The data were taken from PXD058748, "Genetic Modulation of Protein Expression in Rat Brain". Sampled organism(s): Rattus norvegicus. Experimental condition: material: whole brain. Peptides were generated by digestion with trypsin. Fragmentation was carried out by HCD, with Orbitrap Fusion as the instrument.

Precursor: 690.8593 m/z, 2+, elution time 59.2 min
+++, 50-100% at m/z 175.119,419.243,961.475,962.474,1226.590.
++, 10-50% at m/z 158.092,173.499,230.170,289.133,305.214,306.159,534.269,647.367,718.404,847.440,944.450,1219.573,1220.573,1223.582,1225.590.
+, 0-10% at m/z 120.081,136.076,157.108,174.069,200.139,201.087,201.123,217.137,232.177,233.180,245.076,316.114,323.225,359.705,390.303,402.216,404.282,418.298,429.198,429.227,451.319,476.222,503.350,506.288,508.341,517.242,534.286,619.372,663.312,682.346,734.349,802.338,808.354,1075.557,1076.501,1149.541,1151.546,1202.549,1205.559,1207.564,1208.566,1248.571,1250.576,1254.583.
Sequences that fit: {"[TMTpro]-DNLAEDIMR": "99%"}
PTMs: a TMTpro tag on the N-terminus | Formula: C51[13C]7H98N14[15N]2O20S | Matched intensity: 54% | Bond coverage: 8 of 8 | Protein: Vimentin (Vim, P31000) | Residues: 176-184 | Measured neutral mass: 1379.704 Da | Order not shown by the fragments: none
Fragment assignments: 175.12: y1, 306.16: y2, 419.24: y3, 534.27: y4, 663.31: y5, 734.35: y6, 961.48: y8, 534.29: b2, 647.37: b3, 718.40: b4, 847.44: b5, 962.47: b6, 1075.56: b7, 157.11: y1-H2O, 158.09: y1-NH3, 289.13: y2-NH3, 402.22: y3-NH3, 517.24: y4-NH3, 506.29: a2, 619.37: a3, 682.35: prec-NH3++, 201.09: AE internal, 245.08: ED internal, 316.11: AED internal, 429.20: LAED internal, 305.21: tag ion